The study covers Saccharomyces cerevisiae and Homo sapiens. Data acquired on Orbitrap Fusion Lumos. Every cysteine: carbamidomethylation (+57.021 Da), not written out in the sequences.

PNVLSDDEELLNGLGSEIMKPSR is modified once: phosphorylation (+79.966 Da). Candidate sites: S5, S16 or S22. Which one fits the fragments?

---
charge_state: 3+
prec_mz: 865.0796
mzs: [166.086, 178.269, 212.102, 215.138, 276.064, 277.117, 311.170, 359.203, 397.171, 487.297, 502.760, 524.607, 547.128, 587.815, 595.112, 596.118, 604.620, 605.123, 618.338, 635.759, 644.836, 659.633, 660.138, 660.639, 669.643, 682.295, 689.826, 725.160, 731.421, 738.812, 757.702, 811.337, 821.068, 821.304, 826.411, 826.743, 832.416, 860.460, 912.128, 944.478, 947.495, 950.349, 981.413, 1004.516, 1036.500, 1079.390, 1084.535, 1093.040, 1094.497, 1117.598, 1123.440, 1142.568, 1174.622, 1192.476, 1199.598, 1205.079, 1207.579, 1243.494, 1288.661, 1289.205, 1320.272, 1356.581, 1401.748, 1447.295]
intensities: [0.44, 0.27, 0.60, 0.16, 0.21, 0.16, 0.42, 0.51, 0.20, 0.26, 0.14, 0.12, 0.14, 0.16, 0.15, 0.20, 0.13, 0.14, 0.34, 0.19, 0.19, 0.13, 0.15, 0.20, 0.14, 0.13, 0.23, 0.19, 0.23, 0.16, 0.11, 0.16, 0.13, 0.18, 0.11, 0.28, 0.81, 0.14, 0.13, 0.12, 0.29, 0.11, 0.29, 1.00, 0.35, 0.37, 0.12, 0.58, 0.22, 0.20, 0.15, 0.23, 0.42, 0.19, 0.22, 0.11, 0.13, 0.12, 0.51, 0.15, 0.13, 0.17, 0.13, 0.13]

Site assignment: S5 (PNVLS[Phospho]DDEELLNGLGSEIMKPSR). S5 fits y9+ at 1004.516, y11+ at 1174.622 and y12+ at 1288.661; the alternative, S16, fails to. Judged by y3+ at 359.203, y9+ at 1004.516 and y12+ at 1288.661, the fit is to S5 and not to S22.

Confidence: firm, 99%
Assigned peaks:
1004.516	y9+
832.416	prec-H3PO4+++
212.102	b2+
1093.040	y20-H3PO4++
1288.661	y12+
359.203	y3+
1174.622	y11+
311.170	b3+
1079.390	b9+
1036.500	y19-H3PO4++
618.338	y5+
981.413	b9-H3PO4+
947.495	y8+
487.297	y4+
731.421	y6+
1142.568	y21-H3PO4++
1199.598	y22-H3PO4++
1094.497	b10-H3PO4+
1117.598	y10+
1192.476	b10+
644.836	y12++
821.304	b7+
587.815	y11++
860.460	y7+
502.760	y9++
1207.579	b11-H3PO4+
1401.748	y13+
944.478	y17++
950.349	b8+